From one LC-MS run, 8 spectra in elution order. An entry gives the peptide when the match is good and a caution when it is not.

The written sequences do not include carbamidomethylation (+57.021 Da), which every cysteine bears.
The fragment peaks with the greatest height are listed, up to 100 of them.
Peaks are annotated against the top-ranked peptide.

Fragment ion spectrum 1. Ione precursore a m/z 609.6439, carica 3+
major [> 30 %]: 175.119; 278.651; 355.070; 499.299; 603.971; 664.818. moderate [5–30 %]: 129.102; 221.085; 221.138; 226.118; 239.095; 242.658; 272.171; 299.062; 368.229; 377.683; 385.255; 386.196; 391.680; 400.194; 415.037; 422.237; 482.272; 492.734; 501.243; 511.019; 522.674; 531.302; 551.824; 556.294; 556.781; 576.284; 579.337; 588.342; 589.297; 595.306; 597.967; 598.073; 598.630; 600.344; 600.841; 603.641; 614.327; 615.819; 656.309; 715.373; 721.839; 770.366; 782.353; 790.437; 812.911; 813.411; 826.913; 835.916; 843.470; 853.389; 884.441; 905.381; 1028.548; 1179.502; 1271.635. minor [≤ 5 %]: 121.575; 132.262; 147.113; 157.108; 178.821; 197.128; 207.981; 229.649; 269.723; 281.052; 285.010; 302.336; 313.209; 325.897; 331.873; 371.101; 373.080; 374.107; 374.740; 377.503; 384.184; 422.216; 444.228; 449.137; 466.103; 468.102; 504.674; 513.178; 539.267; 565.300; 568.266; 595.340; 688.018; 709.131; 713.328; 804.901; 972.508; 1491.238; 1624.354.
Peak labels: no assignments
Call: unassigned

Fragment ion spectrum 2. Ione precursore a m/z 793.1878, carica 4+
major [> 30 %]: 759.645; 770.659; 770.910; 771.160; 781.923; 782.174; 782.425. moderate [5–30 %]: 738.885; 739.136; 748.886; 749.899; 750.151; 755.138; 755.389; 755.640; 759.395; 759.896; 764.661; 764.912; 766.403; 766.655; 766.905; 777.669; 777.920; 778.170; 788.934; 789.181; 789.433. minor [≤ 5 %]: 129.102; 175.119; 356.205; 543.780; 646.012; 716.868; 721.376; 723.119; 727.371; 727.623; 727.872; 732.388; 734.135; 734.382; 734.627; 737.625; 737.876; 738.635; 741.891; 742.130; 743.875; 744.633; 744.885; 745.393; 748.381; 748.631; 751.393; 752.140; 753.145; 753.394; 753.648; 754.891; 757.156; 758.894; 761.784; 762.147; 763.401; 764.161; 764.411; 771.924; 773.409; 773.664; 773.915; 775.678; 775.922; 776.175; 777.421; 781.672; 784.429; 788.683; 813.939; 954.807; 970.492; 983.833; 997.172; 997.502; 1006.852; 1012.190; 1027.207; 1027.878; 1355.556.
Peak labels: no assignments
Call: unassigned

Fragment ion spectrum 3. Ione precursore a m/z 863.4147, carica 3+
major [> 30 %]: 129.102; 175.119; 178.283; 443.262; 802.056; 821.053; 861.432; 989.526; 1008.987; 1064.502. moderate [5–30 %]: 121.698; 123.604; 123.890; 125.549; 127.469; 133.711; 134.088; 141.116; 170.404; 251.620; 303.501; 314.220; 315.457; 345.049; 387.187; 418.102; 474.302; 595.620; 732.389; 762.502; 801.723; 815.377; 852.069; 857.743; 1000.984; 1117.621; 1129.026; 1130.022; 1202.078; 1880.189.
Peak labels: no assignments
Call: not identified

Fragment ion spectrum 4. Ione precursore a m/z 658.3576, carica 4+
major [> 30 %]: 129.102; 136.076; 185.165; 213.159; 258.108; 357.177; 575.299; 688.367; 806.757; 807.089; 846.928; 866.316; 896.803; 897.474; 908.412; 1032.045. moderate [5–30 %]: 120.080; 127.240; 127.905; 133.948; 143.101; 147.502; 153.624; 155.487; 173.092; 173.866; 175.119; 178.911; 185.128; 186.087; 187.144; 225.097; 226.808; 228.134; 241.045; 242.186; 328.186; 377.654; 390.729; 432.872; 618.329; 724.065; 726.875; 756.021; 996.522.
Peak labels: y1 = 175.119, y7 = 908.412, y9^2 = 575.299, y14^2 = 846.928, y22^3 = 806.757, b2 = 213.159, b3 = 328.186, a2 = 185.165, internal-VAG = 228.134, internal-DAA = 258.108, internal-DAAV = 357.177, Imm-F = 120.080, y22^3 iso1 = 807.089
Call: VLDAAVAGKITDVEVLKAQFEEER
Posterior probability: 80%

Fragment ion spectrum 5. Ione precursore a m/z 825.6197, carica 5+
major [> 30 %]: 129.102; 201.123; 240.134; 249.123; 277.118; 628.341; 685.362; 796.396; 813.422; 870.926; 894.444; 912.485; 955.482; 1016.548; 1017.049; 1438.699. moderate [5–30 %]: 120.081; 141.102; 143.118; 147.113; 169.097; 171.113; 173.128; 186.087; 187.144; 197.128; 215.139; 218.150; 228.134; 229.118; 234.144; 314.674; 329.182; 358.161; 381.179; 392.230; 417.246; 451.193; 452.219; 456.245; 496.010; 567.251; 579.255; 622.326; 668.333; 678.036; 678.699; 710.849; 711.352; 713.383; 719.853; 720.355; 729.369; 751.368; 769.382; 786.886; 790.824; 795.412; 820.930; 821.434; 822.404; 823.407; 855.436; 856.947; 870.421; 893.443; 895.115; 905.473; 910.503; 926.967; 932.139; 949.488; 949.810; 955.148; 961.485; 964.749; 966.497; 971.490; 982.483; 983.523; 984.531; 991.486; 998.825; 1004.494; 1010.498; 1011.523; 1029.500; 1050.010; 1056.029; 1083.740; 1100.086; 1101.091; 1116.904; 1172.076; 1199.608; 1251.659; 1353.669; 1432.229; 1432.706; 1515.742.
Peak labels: y1 = 147.113, y2 = 218.150, y4 = 417.246, y6 = 628.341, y6^2 = 314.674, y7 = 685.362, y8 = 813.422, y9 = 912.485, y10 = 983.523, y12^2 = 622.326, b12 = 1438.699, b12^2 = 719.853, b15^2 = 870.421, b16^2 = 926.967, b17^2 = 991.486, b23^3 = 894.444, b24^3 = 932.139, y1-18 = 129.102, y2-17 = 201.123, y3-17 = 329.182, y7-17 = 668.333, y8-17 = 796.396, y10-17 = 966.497, y14-18^2 = 713.383, b2-18 = 240.134, b8-18 = 955.482, b12-18^2 = 710.849, b17-18^2 = 982.483, b25-17^2 = 1432.706, Imm-F = 120.081, b12-18^2 iso1 = 711.352, b12^2 iso1 = 720.355, b15^2 iso1 = 870.926, y10 iso1 = 984.531
Call: EKDLSWITQHAEPFGIEITVRDDLSM[+15.9949]IAVQGPNAQAK
Posterior probability: 90%
Modified residues: oxidation on M26 | Precursor error: -1.5 ppm | Bond coverage: 15 of 36 | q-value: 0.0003
Probably co-isolated: FEVGEGIEKVETDFAAEVAAM[+15.9949]SK (3+), giving y2 = 234.144, b2 = 277.118, y3 = 381.179, y4 = 452.219, y7 = 751.368, y8 = 822.404, y9 = 893.443

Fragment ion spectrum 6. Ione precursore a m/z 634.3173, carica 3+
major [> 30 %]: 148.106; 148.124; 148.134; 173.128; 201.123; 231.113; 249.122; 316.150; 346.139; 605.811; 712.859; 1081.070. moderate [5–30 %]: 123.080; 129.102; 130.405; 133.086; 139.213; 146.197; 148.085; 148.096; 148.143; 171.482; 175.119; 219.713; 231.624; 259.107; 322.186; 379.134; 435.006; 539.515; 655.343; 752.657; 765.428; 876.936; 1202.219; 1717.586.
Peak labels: y1 = 175.119, y2 = 322.186, y9^2 = 605.811, y10^2 = 655.343, y11^2 = 712.859, b2-18 = 259.107, b3-18 = 346.139, a2 = 249.122, internal-SID = 316.150
Call: EFSIDVLEEM[+15.9949]LEKFR
Posterior probability: 90%
Modified residues: oxidation on M10 | Precursor error: +0.7 ppm | Bond coverage: 5 of 14 | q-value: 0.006

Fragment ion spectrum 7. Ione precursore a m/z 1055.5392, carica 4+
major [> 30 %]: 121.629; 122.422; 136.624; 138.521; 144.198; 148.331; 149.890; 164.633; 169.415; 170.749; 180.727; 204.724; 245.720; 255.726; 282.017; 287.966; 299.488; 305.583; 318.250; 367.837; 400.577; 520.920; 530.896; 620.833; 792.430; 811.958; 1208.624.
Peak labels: no assignments
Call: no confident match

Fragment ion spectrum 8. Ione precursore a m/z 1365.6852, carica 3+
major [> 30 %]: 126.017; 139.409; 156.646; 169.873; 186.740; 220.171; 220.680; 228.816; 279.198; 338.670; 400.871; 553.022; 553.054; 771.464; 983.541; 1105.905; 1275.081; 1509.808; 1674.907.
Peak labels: y7 = 771.464, y9 = 983.541, b15 = 1674.907
Call: AKLTPYLDELGFNLVGYGCTTCIGNSGPLPDPIETAIK
Posterior probability: 60%

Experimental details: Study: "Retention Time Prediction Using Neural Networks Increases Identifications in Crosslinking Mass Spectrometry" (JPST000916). The sample was taken from Escherichia coli. The study develops a neural network (xiRT) to predict chromatographic retention times of crosslinked peptides and uses them to rescore crosslink identifications. Data come from a DSS-crosslinked E. coli lysate separated by SEC, SCX, hSAX and reversed-phase chromatography, and from a crosslinked Fanconi anaemia monoubiquitin ligase complex separated by SCX and reversed phase. E. coli K-12 lysate SEC-fractionated, crosslinked with DSS, pooled, reduced/alkylated, LysC/trypsin digested, SCX and hSAX fractionated; nano-RP C18 50 cm LC, Q Exactive HF (or Fusion Lumos), top10 stepped-HCD, precursors z=3-6. The sample: material: Fanconi anaemia monoubiquitin ligase complex; extract: SCX fractionation; fraction: SCX 25 to 28. Digestion was done with trypsin.